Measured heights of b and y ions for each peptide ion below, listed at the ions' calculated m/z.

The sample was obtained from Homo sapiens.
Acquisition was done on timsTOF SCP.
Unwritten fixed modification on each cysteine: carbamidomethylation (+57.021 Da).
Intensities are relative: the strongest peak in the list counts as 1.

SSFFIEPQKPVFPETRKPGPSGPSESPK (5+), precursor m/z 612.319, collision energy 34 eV
244.166   0.68 = y2; 322.140   0.95 = b3; 331.198   0.64 = y3; 520.256   0.86 = y11²⁺
547.272   0.46 = y5; 644.325   0.54 = y6; 701.346   0.56 = y7; 712.878   0.43 = y14²⁺
777.400   0.66 = y15²⁺; 825.926   0.82 = y16²⁺; 867.940   0.61 = b15²⁺; 899.460   0.55 = y17²⁺
997.521   1.00 = y19²⁺; 1039.505   0.33 = y11; 1061.568   0.46 = y20²⁺

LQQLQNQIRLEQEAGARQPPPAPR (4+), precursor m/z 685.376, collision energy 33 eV
242.150   0.73 = b2; 370.208   0.43 = b3; 483.293   0.76 = b4; 537.314   0.41 = y5
559.315   0.57 = y11²⁺; 611.351   0.22 = b5; 634.367   0.28 = y6; 687.865   1.00 = y13²⁺
752.387   0.88 = y14²⁺; 853.453   0.66 = b7; 943.521   0.78 = y17²⁺; 1007.551   0.24 = y18²⁺

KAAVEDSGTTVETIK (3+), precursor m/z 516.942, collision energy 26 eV
361.245   0.69 = y3; 370.245   1.00 = b4; 589.356   0.38 = y5; 690.403   0.83 = y6
848.472   0.25 = y8; 935.504   0.37 = y9

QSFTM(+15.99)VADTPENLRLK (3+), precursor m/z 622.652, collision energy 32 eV
322.216   0.61 = y5²⁺; 416.298   0.27 = y3; 435.264   0.47 = y7²⁺; 464.214   0.23 = b4
485.788   0.61 = y8²⁺; 529.382   0.38 = y4; 543.301   0.43 = y9²⁺; 578.820   0.61 = y10²⁺
611.249   0.20 = b5; 628.354   0.67 = y11²⁺; 643.425   0.29 = y5; 701.872   0.31 = y12²⁺
710.318   0.23 = b6; 752.395   1.00 = y13²⁺; 772.468   0.33 = y6; 781.355   0.38 = b7
825.930   0.51 = y14²⁺; 869.446   0.18 = y15²⁺; 869.520   0.36 = y7; 896.382   0.30 = b8
970.568   0.31 = y8; 1085.595   0.21 = y9; 1156.632   0.24 = y10